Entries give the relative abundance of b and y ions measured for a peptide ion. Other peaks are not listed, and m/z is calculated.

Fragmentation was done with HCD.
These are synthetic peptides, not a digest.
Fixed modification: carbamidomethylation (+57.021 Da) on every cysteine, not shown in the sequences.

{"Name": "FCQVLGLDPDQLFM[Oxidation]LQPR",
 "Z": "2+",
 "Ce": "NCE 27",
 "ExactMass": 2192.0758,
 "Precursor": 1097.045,
 "mz": [175.1190, 272.1717, 308.1064, 400.2303, 436.1649, 513.3143, 535.2333, 630.8239, 648.3174, 660.3497, 705.3389, 773.3901, 807.4182, 818.4229, 829.9322, 879.4664, 920.5023, 933.4499, 943.4957, 1023.5110, 1048.5608, 1163.5878, 1260.6405, 1273.5881, 1375.6675, 1386.6722, 1488.7516, 1533.7406, 1545.7729, 1658.8571, 1680.7760, 1757.9254, 1793.8601, 1885.9840, 1921.9187],
 "rel_int": [3, 59, 29, 22, 70, 9, 70, 3, 34, 14, 20, 6, 14, 26, 5, 1, 8, 15, 2, 1, 10, 4, 100, 2, 63, 3, 14, 1, 66, 28, 1, 6, 1, 1, 2],
 "ann": ["y1", "y2", "b2", "y3", "b3", "y4", "b4", "y10^2", "b5", "y5", "b6", "y13^2", "y6", "b7", "y14^2", "y15^2", "y7", "b8", "y16^2", "y17^2", "y8", "y9", "y10", "b11", "y11", "b12", "y12", "b13", "y13", "y14", "b14", "y15", "b15", "y16", "b16"]}

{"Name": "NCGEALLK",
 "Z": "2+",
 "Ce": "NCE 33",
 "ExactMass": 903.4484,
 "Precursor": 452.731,
 "mz": [147.1128, 260.1969, 275.0808, 373.2809, 395.7100, 444.3181, 461.1449, 573.3607, 630.3821, 790.4128],
 "rel_int": [95, 55, 23, 31, 17, 35, 3, 29, 100, 25],
 "ann": ["y1", "y2", "b2", "y3", "y7^2", "y4", "b4", "y5", "y6", "y7"]}

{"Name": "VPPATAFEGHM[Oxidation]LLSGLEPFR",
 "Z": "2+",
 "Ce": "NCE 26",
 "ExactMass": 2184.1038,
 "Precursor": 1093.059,
 "mz": [175.1190, 197.1284, 419.2401, 466.2660, 537.3031, 548.2827, 684.3715, 718.3882, 734.3687, 805.4203, 813.4141, 870.4356, 910.9536, 918.5043, 994.9986, 1007.4945, 1031.5884, 1043.5249, 1315.6827, 1372.7042, 1380.6980, 1648.8152, 1766.8782, 1988.9899],
 "rel_int": [5, 16, 17, 6, 8, 7, 7, 6, 6, 15, 10, 9, 8, 11, 27, 6, 6, 100, 7, 13, 8, 5, 5, 20],
 "ann": ["y1", "b2", "y3", "b5", "b6", "y4", "b7", "y6", "b14^2", "y7", "b8", "b9", "y16^2", "y8", "y18^2", "b10", "y9", "y19^2", "y11", "y12", "b13", "y14", "b17", "y18"]}

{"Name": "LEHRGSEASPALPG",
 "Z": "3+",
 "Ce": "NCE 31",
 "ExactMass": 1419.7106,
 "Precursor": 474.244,
 "mz": [173.0921, 243.1339, 286.1761, 380.1928, 405.1987, 440.7172, 484.2332, 532.7596, 536.2939, 568.2782, 624.8202, 680.3475, 809.3900, 880.4272, 967.4592, 1135.5491],
 "rel_int": [100, 1, 2, 1, 1, 4, 22, 20, 1, 30, 4, 1, 2, 3, 11, 12],
 "ann": ["y2", "b2", "y3", "b3", "b7^2", "b8^2", "b9^2", "b10^2", "b4", "b11^2", "b12^2", "b6", "b7", "b8", "b9", "b11"]}

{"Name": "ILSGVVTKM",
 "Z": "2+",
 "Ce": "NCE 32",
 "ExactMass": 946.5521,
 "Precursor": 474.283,
 "mz": [150.0583, 227.1754, 278.1533, 379.2010, 478.2694, 634.3593, 670.4134, 721.3913, 834.4753],
 "rel_int": [89, 38, 43, 46, 27, 17, 6, 100, 33],
 "ann": ["y1", "b2", "y2", "y3", "y4", "y6", "b7", "y7", "y8"]}

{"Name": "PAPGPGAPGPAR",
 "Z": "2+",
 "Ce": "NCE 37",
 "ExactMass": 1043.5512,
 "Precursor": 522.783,
 "mz": [169.0972, 175.1190, 266.1499, 323.1714, 361.7008, 438.7379, 497.2831, 568.3202, 625.3416, 722.3944, 779.4158, 876.4686],
 "rel_int": [62, 46, 12, 14, 62, 49, 100, 16, 17, 28, 53, 48],
 "ann": ["b2", "y1", "b3", "b4", "y8^2", "y10^2", "y5", "y6", "y7", "y8", "y9", "y10"]}